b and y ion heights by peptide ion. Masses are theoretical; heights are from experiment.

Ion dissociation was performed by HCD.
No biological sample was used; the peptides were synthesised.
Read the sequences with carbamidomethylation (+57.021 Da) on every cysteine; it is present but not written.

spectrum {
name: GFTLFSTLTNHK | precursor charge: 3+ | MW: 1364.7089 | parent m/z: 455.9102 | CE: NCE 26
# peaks
147.113 0.09 <y1>
205.097 0.43 <b2>
250.135 0.09 <y4^2+>
284.172 0.15 <y2>
306.145 0.15 <b3>
306.677 0.11 <y5^2+>
357.201 0.13 <y6^2+>
398.215 0.19 <y3>
400.717 0.21 <y7^2+>
474.251 0.98 <y8^2+>
499.262 0.92 <y4>
530.793 0.38 <y9^2+>
581.317 0.77 <y10^2+>
612.346 0.43 <y5>
713.394 0.40 <y6>
800.426 0.92 <y7>
947.495 1.00 <y8>
}

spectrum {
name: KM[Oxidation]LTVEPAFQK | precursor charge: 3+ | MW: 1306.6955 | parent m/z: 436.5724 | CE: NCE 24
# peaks
147.113 0.04 <y1>
275.171 0.06 <y2>
276.138 0.04 <b2>
295.668 0.56 <y5^2+>
359.694 0.02 <b6^2+>
389.222 0.03 <b3>
422.240 0.15 <y3>
443.739 0.03 <b8^2+>
490.269 0.26 <b4>
493.277 0.48 <y4>
589.338 0.57 <b5>
590.330 1.00 <y5>
718.380 0.14 <b6>
719.372 0.09 <y6>
}

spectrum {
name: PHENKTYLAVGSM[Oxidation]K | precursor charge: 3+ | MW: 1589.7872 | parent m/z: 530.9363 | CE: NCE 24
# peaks
147.113 0.04 <y1>
235.119 0.43 <b2>
354.177 0.16 <b6^2+>
361.199 0.04 <y7^2+>
364.162 0.07 <b3>
381.180 0.06 <y3>
435.709 0.34 <b7^2+>
438.202 0.58 <y4>
492.251 0.54 <b8^2+>
493.255 0.09 <y9^2+>
527.769 0.60 <b9^2+>
537.270 0.65 <y5>
577.304 0.37 <b10^2+>
605.814 0.03 <b11^2+>
606.299 0.34 <b5>
608.307 1.00 <y6>
614.324 0.09 <y11^2+>
678.845 0.55 <y12^2+>
707.347 0.04 <b6>
721.391 0.46 <y7>
722.848 0.04 <b13^2+>
747.375 0.35 <y13^2+>
870.410 0.09 <b7>
884.455 0.17 <y8>
983.495 0.03 <b8>
985.502 0.09 <y9>
}

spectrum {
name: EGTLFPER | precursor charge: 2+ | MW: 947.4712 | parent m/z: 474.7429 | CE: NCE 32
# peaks
175.119 0.18 <y1>
187.071 0.04 <b2>
288.119 0.06 <b3>
304.162 0.03 <y2>
401.214 1.00 <y3>
548.283 0.64 <y4>
661.367 0.17 <y5>
762.414 0.05 <y6>
819.436 0.04 <y7>
}

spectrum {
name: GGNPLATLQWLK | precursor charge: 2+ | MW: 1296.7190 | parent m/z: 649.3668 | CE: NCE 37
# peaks
115.050 0.15 <b2>
147.113 0.33 <y1>
229.093 0.47 <b3>
260.197 0.21 <y2>
326.146 0.17 <b4>
439.230 0.03 <b5>
446.276 0.55 <y3>
510.267 0.03 <b6>
535.324 0.14 <y9^2+>
574.335 0.21 <y4>
611.315 0.01 <b7>
687.419 0.21 <y5>
788.466 0.46 <y6>
859.504 1.00 <y7>
972.588 0.34 <y8>
1069.641 0.20 <y9>
}

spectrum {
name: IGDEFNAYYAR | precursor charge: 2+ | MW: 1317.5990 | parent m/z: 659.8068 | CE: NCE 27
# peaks
171.113 0.19 <b2>
175.119 0.10 <y1>
246.156 0.18 <y2>
286.140 0.36 <b3>
409.219 0.36 <y3>
415.182 0.20 <b4>
452.719 0.03 <y7^2+>
517.241 0.07 <y8^2+>
562.251 0.10 <b5>
572.283 0.62 <y4>
574.754 0.02 <y9^2+>
603.265 0.03 <y10^2+>
643.320 0.53 <y5>
676.294 0.04 <b6>
747.331 0.05 <b7>
757.363 1.00 <y6>
904.431 0.86 <y7>
910.394 0.03 <b8>
1033.474 0.30 <y8>
1148.501 0.37 <y9>
1205.522 0.88 <y10>
}

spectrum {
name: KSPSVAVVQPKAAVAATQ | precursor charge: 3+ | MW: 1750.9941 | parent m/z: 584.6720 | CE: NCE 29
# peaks
147.076 1.00 <y1>
216.134 0.07 <b2>
248.124 0.50 <y2>
313.187 0.04 <b3>
319.161 0.02 <y3>
335.200 0.02 <b7^2+>
384.734 0.03 <b8^2+>
499.287 0.07 <b5>
570.325 0.10 <b6>
596.856 0.04 <b12^2+>
632.375 0.10 <b13^2+>
669.393 0.22 <b7>
681.909 0.12 <b14^2+>
717.427 0.16 <b15^2+>
720.414 0.03 <y15^2+>
752.946 0.17 <b16^2+>
768.461 0.20 <b8>
803.470 0.10 <b17^2+>
856.489 0.03 <y9>
896.520 0.28 <b9>
993.573 0.02 <b10>
}

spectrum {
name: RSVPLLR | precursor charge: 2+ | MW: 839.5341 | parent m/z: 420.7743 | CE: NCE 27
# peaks
175.119 1.00 <y1>
220.634 0.08 <b4^2+>
244.140 0.02 <b2>
249.674 0.03 <y4^2+>
288.203 0.02 <y2>
333.719 0.01 <b6^2+>
343.209 0.22 <b3>
440.262 0.03 <b4>
498.340 0.33 <y4>
553.346 0.72 <b5>
597.408 0.16 <y5>
666.430 0.73 <b6>
684.440 0.52 <y6>
}

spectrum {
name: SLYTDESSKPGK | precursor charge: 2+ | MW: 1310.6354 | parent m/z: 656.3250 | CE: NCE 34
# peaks
147.113 0.11 <y1>
201.123 0.74 <b2>
204.134 0.17 <y2>
301.187 1.00 <y3>
364.187 0.14 <b3>
424.211 0.06 <y8^2+>
429.282 0.19 <y4>
465.234 0.04 <b4>
474.735 0.12 <y9^2+>
516.314 0.13 <y5>
556.267 0.30 <y10^2+>
580.261 0.01 <b5>
603.346 0.40 <y6>
612.809 0.02 <y11^2+>
732.389 0.37 <y7>
847.416 0.70 <y8>
948.463 0.92 <y9>
1111.527 0.57 <y10>
}

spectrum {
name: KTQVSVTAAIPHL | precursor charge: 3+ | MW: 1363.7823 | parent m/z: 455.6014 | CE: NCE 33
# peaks
132.102 0.04 <y1>
269.161 0.23 <y2>
272.658 0.05 <b5^2+>
358.208 0.05 <b3>
361.713 0.02 <y7^2+>
366.214 1.00 <y3>
372.716 0.03 <b7^2+>
457.277 0.08 <b4>
479.298 0.08 <y4>
544.309 0.16 <b5>
550.335 0.16 <y5>
621.372 0.11 <y6>
643.377 0.13 <b6>
722.420 0.06 <y7>
744.425 0.03 <b7>
815.462 0.02 <b8>
886.499 0.01 <b9>
}

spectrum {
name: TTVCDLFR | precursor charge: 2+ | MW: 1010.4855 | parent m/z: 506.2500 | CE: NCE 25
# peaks
203.103 0.40 <b2>
302.171 0.03 <b3>
322.187 0.06 <y2>
355.668 0.06 <y5^2+>
405.202 0.39 <y6^2+>
435.271 0.07 <y3>
455.726 0.09 <y7^2+>
462.202 0.01 <b4>
550.298 0.22 <y4>
710.329 0.93 <y5>
809.397 1.00 <y6>
910.445 0.07 <y7>
}